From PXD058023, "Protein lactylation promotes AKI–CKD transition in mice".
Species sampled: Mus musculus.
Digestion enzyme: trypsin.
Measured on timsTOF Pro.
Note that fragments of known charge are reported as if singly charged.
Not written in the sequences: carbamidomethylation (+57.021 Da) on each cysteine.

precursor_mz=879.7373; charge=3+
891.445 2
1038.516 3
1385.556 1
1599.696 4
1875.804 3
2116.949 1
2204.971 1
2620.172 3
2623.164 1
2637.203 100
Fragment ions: 891.445 y8; 1038.516 y9 +F; 1385.556 b11; 1599.696 b12 +K[+86.0368]; 1875.804 b14 +FE; 2116.949 b16 +QL; 2204.971 y17-H2O; 2637.203 precursor
Candidate sequences:
#1 LAETHQQECCQK[+86.0368]FEQLSESAK (very low, 35%)